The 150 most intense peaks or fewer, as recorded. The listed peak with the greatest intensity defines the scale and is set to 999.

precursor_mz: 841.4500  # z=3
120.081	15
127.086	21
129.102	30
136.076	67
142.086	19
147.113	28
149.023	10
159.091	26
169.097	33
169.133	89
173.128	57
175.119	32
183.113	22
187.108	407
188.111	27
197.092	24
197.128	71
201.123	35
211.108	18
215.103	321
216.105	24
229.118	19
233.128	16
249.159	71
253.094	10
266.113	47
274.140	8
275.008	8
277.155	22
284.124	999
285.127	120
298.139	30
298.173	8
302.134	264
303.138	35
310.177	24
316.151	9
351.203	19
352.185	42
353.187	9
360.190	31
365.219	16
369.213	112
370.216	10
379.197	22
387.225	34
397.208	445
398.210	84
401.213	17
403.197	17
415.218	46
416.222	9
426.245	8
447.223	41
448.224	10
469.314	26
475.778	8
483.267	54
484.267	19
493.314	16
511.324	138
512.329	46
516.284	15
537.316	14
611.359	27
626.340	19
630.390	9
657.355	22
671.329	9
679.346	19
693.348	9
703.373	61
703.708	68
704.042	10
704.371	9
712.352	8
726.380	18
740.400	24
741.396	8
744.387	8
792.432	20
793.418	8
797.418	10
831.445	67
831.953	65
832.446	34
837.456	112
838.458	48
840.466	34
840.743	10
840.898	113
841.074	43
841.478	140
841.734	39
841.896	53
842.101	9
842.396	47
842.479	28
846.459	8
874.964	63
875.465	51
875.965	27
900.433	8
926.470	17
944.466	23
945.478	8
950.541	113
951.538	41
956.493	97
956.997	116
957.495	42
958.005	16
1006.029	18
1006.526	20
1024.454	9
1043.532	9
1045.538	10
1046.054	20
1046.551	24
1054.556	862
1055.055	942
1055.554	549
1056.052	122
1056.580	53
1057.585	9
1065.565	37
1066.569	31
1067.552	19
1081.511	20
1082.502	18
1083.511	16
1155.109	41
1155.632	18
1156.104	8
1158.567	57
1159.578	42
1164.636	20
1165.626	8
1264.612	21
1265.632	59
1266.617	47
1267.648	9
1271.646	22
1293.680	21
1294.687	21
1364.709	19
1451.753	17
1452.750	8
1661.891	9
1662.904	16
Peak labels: 136.076 (imm(Y)); 169.133 (internal-PV-28); 173.128 (internal-SI-28); 175.119 (y1); 183.113 (internal-SI-18); 187.108 (a2); 188.111 (a2 M+1); 197.092 (b2-18); 197.128 (internal-PV); 201.123 (internal-SI); 211.108 (internal-EV-18); 215.103 (b2); 216.105 (b2 M+1); 229.118 (internal-EV); 274.140 (a3); 284.124 (b3-18); 285.127 (b3-18 M+1); 302.134 (b3); 303.138 (b3 M+1); 360.190 (internal-PVY); 369.213 (internal-PLSA); 370.216 (internal-PLSA M+1); 387.225 (a4); 397.208 (b4-18); 398.210 (b4-18 M+1); 415.218 (b4); 416.222 (b4 M+1); 426.245 (y4); 447.223 (internal-PVYS); 448.224 (internal-PVYS M+1); 475.778 (y9^2); 483.267 (y5); 484.267 (y5 M+1); 611.359 (y6); 726.380 (y14^2); 740.400 (y7); 831.445 (y16^2); 831.953 (y16^2 M+1); 837.456 (y8); 838.458 (y8 M+1); 874.964 (y17^2); 875.465 (y17^2 M+1); 875.965 (y17^2 M+2); 950.541 (y9); 951.538 (y9 M+1); 956.493 (y18^2); 956.997 (y18^2 M+1); 957.495 (y18^2 M+2); 958.005 (y18^2 M+3); 1006.029 (y19^2); 1006.526 (y19^2 M+1); 1054.556 (y20^2); 1055.055 (y20^2 M+1); 1055.554 (y20^2 M+2); 1056.052 (y20^2 M+3); 1065.565 (y10); 1066.569 (y10 M+1); 1164.636 (y11); 1293.680 (y12); 1294.687 (y12 M+1); 1364.709 (y13); 1451.753 (y14); 1452.750 (y14 M+1); 1661.891 (y16); 1662.904 (y16 M+1)
Proposed sequence: DVSIPVYSPLSAEVDLPEKGPGPR
Chance of being right: 90%
Modifications: none; Formula: C113H180N28O37; Error: +8.6 ppm; Bonds covered: 19 of 23; Source protein: Exostosin-2 (EXT2, Q93063); Order taken from the database: D1-V2, P9-L10, P21-P23

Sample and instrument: The sample was obtained from Homo sapiens. Note that fragmentation was by HCD.